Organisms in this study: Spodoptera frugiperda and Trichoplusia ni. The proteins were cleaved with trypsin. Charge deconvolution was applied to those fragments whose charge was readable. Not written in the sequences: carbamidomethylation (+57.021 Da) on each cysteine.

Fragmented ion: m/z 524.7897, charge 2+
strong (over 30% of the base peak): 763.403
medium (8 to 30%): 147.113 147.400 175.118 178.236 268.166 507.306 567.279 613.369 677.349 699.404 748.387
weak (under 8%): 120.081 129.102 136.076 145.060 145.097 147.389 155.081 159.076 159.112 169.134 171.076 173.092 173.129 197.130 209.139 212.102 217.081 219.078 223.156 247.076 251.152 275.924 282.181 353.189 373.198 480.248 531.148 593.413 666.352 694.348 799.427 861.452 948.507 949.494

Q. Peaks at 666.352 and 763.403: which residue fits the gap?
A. Peak-to-peak difference 97.051; matches proline (P), residue mass 97.053.

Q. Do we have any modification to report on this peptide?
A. Yes; oxidation on M9.

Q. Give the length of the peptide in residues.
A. It has 10 residues.

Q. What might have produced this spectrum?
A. ATLPVSSVM[+15.9949]K
Certainty: 99%

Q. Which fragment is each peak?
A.
129.102,y1-H2O
145.097,a2
147.113,y1
155.081,b2-H2O
169.134,internal PV-CO
173.092,b2
197.130,internal PV
268.166,b3-H2O
373.198,y7-H2O++
480.248,y4
567.279,y5
666.352,y6
699.404,y7-CH4SO
763.403,y7

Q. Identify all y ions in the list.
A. y1, y4, y5, y6 and y7.